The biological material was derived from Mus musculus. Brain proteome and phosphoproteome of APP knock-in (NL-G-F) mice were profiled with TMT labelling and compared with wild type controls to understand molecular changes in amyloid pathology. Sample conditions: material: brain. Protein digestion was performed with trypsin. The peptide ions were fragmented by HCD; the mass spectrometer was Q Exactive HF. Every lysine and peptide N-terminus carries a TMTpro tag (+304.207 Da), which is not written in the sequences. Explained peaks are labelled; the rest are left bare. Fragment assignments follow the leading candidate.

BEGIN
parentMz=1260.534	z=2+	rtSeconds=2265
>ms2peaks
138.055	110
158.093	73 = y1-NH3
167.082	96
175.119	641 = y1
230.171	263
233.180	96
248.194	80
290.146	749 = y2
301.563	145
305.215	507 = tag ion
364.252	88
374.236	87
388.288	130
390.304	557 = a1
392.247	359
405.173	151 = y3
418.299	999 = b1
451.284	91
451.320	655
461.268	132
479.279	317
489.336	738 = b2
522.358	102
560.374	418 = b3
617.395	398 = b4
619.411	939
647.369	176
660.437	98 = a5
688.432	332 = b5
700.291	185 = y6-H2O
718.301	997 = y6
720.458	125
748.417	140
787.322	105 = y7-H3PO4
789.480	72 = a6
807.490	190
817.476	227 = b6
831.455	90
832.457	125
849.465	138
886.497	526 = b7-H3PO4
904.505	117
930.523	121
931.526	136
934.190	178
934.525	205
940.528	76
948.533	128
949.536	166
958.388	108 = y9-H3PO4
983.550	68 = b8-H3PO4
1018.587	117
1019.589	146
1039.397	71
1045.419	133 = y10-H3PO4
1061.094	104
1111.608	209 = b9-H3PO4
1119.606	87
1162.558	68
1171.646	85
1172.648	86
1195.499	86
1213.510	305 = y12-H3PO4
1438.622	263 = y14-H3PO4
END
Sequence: LAAGAES(ph)PQPASGNS(ph)PSEDDR, confident, 98%
Modifications: phosphorylation on S7 and phosphorylation on S15
Formula: C90[13C]7H157N27[15N]2O45P2
Calculated monoisotopic mass: 2519.0539 Da
Explained intensity: 57%
Protein's organism: Mus musculus
Residues the ladder does not order: S7-S15, P16-E18